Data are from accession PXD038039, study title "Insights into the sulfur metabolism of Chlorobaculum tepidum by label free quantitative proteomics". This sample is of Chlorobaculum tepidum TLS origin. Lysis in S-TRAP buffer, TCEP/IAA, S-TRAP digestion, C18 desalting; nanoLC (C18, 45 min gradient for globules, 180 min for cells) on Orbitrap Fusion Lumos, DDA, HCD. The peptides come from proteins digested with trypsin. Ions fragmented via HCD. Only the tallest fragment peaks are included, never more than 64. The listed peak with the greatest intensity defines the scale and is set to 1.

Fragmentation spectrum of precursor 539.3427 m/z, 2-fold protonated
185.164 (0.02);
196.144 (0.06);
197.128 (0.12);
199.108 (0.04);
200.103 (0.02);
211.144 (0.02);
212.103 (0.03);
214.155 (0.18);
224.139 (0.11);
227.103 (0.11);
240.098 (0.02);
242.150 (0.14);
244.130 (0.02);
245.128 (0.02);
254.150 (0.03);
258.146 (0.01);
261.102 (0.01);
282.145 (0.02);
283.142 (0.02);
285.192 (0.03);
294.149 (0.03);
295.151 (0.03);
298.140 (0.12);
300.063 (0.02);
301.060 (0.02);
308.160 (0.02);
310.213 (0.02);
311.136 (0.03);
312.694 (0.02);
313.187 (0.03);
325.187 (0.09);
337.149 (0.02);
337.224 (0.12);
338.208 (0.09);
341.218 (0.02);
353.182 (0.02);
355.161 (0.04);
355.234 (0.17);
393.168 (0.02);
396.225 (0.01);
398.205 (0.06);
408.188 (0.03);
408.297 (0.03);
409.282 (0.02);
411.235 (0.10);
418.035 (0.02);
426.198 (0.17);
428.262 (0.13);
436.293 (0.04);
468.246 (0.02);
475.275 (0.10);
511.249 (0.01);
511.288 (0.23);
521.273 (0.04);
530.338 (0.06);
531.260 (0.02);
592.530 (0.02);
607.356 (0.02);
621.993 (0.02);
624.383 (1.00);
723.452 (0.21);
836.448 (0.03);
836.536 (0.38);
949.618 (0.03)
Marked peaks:
428.26 → y4
624.38 → y6 +PV
312.69 → y6²⁺
723.45 → y7 +V
836.54 → y8 +L
949.62 → y9 +L
242.15 → b2 +QL
355.23 → b3 +L
411.24 → y4-NH3
607.36 → y6-NH3
224.14 → b2-H2O
337.22 → b3-H2O
338.21 → b3-NH3
436.29 → b4-H2O
214.16 → a2
530.34 → precursor-H2O²⁺
197.13 → internal VP
254.15 → internal VPG
310.21 → internal LVP
409.28 → internal LVPV
Best candidate: QLLVPVPGVR (confident)
Mods: none | Formula: C50H88N14O12 | Precursor mass error: +0.2 ppm | Order not fixed by the main ion series: P5-V6, P7-R10